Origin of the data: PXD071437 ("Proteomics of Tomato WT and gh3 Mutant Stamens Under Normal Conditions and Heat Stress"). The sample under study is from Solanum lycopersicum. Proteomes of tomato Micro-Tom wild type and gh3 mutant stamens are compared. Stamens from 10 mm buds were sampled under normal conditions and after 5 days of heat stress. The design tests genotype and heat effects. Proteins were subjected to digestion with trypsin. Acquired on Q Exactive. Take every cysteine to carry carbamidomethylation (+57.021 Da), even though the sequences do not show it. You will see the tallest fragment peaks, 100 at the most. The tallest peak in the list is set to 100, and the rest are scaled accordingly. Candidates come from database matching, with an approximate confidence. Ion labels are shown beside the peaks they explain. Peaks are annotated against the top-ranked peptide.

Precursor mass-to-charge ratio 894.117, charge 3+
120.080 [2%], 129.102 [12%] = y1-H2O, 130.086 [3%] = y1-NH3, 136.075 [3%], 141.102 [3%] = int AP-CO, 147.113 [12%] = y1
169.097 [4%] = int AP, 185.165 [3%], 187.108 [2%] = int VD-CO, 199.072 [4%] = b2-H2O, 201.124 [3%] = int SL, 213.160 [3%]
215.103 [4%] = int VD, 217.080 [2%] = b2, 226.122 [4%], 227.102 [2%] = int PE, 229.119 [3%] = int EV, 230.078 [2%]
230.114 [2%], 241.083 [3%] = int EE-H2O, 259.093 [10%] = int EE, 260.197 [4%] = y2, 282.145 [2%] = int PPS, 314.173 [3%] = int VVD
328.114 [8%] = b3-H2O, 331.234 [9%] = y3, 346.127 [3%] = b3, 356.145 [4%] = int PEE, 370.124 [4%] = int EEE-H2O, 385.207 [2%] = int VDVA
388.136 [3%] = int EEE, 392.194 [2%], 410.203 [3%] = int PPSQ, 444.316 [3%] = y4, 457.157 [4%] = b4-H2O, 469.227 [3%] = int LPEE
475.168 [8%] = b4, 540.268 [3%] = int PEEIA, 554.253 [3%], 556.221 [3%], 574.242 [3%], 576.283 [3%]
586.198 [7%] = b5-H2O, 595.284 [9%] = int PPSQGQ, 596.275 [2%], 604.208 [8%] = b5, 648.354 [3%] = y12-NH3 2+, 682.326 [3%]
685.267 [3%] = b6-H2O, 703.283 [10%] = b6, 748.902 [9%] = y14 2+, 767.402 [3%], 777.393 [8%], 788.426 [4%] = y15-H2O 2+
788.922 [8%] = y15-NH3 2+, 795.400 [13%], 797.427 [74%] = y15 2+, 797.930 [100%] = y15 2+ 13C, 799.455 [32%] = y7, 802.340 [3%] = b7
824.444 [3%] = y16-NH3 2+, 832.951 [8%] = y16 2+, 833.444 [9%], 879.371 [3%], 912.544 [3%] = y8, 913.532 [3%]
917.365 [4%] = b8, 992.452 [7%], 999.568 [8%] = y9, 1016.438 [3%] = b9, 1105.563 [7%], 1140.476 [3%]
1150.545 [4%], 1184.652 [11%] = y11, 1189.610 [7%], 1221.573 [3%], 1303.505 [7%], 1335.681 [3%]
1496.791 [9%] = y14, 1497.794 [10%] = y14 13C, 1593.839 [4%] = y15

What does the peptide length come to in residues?
Residues: 25.

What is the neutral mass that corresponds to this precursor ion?
With 1.00728 as the proton mass, (m/z − 1.00728) × 3 = 2679.329 Da.

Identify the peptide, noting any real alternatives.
{"ESEEEVVDVAPPSQGQSLPEEIALK": "90%"}

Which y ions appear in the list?
y1, y2, y3, y4, y7, y8, y9, y11, y14, y15 and y16.

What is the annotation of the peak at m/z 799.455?
m/z 799.455 represents y7, namely the last 7 residues (PEEIALK), charge 1+.